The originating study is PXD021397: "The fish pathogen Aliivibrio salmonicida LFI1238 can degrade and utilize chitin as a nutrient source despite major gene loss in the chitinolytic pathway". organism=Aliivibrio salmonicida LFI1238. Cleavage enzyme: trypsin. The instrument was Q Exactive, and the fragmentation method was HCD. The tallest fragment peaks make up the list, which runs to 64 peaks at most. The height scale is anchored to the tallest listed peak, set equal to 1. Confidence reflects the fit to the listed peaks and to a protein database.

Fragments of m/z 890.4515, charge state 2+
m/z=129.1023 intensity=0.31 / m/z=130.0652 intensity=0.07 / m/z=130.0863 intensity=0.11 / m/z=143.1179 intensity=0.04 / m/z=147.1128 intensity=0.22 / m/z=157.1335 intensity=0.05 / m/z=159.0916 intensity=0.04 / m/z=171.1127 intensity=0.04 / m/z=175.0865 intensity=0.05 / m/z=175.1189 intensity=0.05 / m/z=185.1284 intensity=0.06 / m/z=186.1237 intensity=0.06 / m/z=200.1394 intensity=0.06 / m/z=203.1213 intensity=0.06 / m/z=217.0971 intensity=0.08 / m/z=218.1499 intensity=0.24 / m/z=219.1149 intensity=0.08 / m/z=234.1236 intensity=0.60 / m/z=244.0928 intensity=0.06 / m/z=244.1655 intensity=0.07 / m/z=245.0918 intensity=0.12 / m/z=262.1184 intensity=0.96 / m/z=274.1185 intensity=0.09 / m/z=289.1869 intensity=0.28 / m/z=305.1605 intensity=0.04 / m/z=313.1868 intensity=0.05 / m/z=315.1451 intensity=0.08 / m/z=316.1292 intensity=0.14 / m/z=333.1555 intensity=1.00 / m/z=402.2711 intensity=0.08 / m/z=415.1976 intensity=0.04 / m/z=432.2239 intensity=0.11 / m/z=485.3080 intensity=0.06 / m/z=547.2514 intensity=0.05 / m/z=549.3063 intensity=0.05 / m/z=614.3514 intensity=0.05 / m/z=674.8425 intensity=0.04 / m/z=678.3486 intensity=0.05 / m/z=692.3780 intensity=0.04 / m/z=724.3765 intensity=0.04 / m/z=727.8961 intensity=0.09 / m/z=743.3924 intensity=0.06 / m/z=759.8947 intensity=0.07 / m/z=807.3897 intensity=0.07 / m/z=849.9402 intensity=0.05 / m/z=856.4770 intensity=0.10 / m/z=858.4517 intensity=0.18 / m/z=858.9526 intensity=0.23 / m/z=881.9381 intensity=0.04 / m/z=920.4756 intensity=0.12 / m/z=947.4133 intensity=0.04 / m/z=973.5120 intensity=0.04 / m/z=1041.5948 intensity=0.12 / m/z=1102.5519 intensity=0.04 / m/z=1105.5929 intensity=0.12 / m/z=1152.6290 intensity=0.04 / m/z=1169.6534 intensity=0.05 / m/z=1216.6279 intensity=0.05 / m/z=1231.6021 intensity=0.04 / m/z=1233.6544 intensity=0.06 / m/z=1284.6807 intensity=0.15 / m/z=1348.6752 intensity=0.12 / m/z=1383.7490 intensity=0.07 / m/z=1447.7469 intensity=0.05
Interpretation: NFAVDQGKLEEM[+15.9949]IAAK, 0.99
Modified residues: oxidation on M12 | Explained intensity: 91% | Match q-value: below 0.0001 | Taxon: Aliivibrio salmonicida | Residues whose order the peaks leave open: N1-F2, G7-K8
Labelled peaks:
* 129.1023 = y(1)-H2O
* 130.0863 = y(1)-NH3
* 143.1179 = int(AV-CO)
* 147.1128 = y(1)
* 157.1335 = int(IA-CO)
* 171.1127 = int(AV)
* 185.1284 = int(IA)
* 186.1237 = int(GK)
* 200.1394 = y(2)-H2O
* 218.1499 = y(2)
* 219.1149 = int(FA)
* 234.1236 = a(2)
* 244.0928 = int(DQ)
* 245.0918 = b(2)-NH3
* 262.1184 = b(2)
* 289.1869 = y(3)
* 305.1605 = a(3)
* 315.1451 = b(3)-H2O
* 316.1292 = b(3)-NH3
* 333.1555 = b(3)
* 402.2711 = y(4)
* 415.1976 = b(4)-NH3
* 432.2239 = b(4)
* 485.3080 = y(5)-CH4SO
* 547.2514 = b(5)
* 549.3063 = y(5)
* 614.3514 = y(6)-CH4SO
* 674.8425 = y(12)^2+
* 678.3486 = y(6)
* 692.3780 = y(13)-CH4SO^2+
* 724.3765 = y(13)^2+
* 727.8961 = y(14)-CH4SO^2+
* 743.3924 = y(7)-CH4SO
* 759.8947 = y(14)^2+
* 807.3897 = y(7)
* 856.4770 = y(8)-CH4SO
* 858.4517 = p-CH4SO^2+
* 858.9526 = p-CH4SO^2+ M+1
* 881.9381 = p-NH3^2+
* 920.4756 = y(8)
* 973.5120 = b(9)
* 1041.5948 = y(10)-CH4SO
* 1102.5519 = b(10)
* 1105.5929 = y(10)
* 1169.6534 = y(11)-CH4SO
* 1216.6279 = y(11)-NH3
* 1231.6021 = b(11)
* 1233.6544 = y(11)
* 1284.6807 = y(12)-CH4SO
* 1348.6752 = y(12)
* 1383.7490 = y(13)-CH4SO
* 1447.7469 = y(13)